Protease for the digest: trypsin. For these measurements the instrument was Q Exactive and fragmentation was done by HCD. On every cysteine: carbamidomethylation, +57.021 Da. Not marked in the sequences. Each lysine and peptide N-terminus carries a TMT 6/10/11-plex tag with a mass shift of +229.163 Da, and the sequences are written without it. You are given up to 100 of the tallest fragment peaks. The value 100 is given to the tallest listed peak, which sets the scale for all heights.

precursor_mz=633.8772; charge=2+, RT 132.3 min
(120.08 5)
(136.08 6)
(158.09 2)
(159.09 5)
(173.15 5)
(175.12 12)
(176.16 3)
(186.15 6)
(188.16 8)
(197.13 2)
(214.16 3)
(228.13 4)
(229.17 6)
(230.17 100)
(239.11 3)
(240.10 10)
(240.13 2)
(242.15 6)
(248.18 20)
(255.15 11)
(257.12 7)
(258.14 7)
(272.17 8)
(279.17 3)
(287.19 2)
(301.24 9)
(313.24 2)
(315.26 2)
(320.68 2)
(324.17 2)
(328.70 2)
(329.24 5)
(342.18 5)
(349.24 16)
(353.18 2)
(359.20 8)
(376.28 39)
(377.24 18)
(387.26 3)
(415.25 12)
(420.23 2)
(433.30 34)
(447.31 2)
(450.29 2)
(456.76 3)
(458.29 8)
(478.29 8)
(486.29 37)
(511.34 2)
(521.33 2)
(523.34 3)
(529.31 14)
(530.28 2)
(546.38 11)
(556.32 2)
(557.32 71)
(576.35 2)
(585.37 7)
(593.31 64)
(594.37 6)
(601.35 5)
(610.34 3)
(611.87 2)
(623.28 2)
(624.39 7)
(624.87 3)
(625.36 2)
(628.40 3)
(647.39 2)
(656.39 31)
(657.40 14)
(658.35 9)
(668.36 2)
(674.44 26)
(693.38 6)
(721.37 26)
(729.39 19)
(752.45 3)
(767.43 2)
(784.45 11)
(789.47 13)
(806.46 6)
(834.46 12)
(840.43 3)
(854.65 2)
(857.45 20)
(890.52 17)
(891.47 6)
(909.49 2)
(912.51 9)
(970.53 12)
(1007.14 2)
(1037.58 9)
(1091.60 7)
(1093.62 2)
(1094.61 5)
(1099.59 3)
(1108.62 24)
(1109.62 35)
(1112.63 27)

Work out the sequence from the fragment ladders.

For the precursor at m/z 633.8772 in charge state 2+, the neutral mass is 1265.740 Da.

y-ion series, C-terminus onward, starting at 19.018 (water plus a proton):
y1 376.28: +357.26 = K(+229.16)
y2 433.30: +57.02 = G
y3 546.38: +113.08 = L/I
y4 674.44: +128.06 = Q
y5 789.47: +115.03 = D
y6 890.52: +101.05 = T
From the last y ion up to MH+: 376.23 = F with the terminal +229.16

The b series is read from the N-terminus and starts from a proton (1.007):
b1 377.24: +376.23 = F with the terminal +229.16
b2 478.29: +101.05 = T
b3 593.31: +115.02 = D
b4 721.37: +128.06 = Q
b5 834.46: +113.09 = L/I
b6 891.47: +57.01 = G
Between the last b ion and the whole peptide (MH+ - H2O): 357.27 = K(+229.16)

It matches FTDQLGK, which is 1265.739 Da by calculation. These steps cannot tell L from I.

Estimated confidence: 0.99
Peak identities: y1 376.28, y2 433.30, y3 546.38, y4 674.44, y5 789.47, y6 890.52, b1 377.24, b2 478.29, b3 593.31, b4 721.37, b5 834.46, b6 891.47, a1 349.24, a2 450.29, a4 693.38, a5 806.46, p-H2O(2+) 624.87, p-NH3(2+) 625.36, F immonium 120.08, tag ion 230.17